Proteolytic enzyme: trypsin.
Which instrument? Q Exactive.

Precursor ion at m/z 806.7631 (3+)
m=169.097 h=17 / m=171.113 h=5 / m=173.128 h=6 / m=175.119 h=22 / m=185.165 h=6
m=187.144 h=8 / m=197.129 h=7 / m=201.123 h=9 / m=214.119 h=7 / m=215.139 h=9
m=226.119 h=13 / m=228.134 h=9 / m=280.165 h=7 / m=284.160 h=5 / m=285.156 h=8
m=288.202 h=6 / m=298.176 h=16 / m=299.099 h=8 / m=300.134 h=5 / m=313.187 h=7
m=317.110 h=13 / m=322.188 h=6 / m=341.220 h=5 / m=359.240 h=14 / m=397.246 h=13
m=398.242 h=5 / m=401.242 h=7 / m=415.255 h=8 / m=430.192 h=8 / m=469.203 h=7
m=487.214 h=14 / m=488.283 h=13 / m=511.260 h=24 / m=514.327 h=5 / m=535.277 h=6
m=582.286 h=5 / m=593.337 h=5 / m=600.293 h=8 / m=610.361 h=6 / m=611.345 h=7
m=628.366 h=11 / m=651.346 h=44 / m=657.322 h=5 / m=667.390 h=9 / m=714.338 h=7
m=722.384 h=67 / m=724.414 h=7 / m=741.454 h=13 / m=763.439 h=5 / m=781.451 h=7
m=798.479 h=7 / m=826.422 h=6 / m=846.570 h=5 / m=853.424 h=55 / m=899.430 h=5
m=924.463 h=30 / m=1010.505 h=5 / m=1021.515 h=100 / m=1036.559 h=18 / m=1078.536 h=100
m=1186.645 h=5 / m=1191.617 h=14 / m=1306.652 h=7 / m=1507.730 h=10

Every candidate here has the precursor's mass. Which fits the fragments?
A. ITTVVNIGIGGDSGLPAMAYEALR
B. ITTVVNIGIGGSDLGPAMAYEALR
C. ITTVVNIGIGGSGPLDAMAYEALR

B, ITTVVNIGIGGSDLGPAMAYEALR.

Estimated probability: 99%
Assigned peaks: 169.097 int. PA | 171.113 int. IG | 173.128 int. TV-CO | 175.119 y1 | 187.144 a2 | 197.129 b2-H2O | 201.123 int. TV | 214.119 int. VN | 215.139 b2 | 226.119 int. GPA | 228.134 int. NI | 285.156 int. NIG | 288.202 y2 | 298.176 b3-H2O | 313.187 int. VVN | 317.110 int. GGSD | 341.220 int. IGIG | 359.240 y3 | 397.246 b4-H2O | 398.242 int. NIGI | 401.242 int. TTVV | 415.255 b4 | 488.283 y4 | 511.260 y9(2+) | 514.327 b5 | 610.361 b6-H2O | 611.345 b6-NH3 | 628.366 b6 | 651.346 y5 | 722.384 y6 | 741.454 b7 | 781.451 b8-NH3 | 798.479 b8 | 853.424 y7 | 924.463 y8 | 1021.515 y9 | 1078.536 y10 | 1191.617 y11 | 1306.652 y12 | 1507.730 y15